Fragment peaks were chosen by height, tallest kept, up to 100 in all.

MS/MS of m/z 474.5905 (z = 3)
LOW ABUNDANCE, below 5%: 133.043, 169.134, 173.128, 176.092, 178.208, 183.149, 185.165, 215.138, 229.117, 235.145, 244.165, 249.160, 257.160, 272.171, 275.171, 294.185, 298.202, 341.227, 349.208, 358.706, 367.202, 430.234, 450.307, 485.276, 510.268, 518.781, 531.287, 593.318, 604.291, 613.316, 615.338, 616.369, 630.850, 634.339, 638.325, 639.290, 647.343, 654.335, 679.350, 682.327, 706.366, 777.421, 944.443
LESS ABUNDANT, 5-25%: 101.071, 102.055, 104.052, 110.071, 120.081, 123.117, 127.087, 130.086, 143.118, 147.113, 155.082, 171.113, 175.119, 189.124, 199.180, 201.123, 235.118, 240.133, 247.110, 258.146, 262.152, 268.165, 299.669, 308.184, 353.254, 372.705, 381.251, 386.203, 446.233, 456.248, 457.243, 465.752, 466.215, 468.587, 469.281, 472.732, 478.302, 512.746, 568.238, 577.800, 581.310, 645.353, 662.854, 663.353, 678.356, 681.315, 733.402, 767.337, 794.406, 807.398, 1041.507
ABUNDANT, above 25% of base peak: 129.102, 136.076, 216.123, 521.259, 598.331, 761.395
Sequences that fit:
1. PGLLPHEFQQQK, 0.99
Molecular formula: C65H100N18O18
Calculated monoisotopic mass: 1420.7463 Da
Precursor mass error: +2.4 ppm
Matched intensity: 44%
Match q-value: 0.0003
Order not shown by the fragments: none
Interpreted peaks: 147.11 = y1 | 275.17 = y2 | 531.29 = y4 | 678.36 = y5 | 807.40 = y6 | 472.73 = y7^2 | 1041.51 = y8 | 521.26 = y8^2 | 577.80 = y9^2 | 634.34 = y10^2 | 662.85 = y11^2 | 155.08 = b2 | 268.17 = b3 | 381.25 = b4 | 478.30 = b5 | 308.18 = b6^2 | 372.71 = b7^2 | 446.23 = b8^2 | 510.27 = b9^2 | 638.33 = b11^2 | 129.10 = y1-H2O | 130.09 = y1-NH3 | 257.16 = y2-H2O | 258.15 = y2-NH3 | 386.20 = y3-NH3 | 512.75 = y8-NH3^2 | 654.34 = y11-NH3^2 | 127.09 = a2 | 353.25 = a4 | 450.31 = a5 | 468.59 = p-H2O^3 | 639.29 = PHEFQ internal | 767.34 = PHEFQQ internal | 101.07 = Q immonium | 102.06 = E immonium | 110.07 = H immonium | 120.08 = F immonium | 663.35 = y11^2 iso1 | 679.35 = y5 iso1

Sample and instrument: Conditions of this sample: run type: standard; material: synthetic tryptic peptide pool. Instrument: Orbitrap Fusion ETD; fragmentation: HCD. Source: synthetic peptides.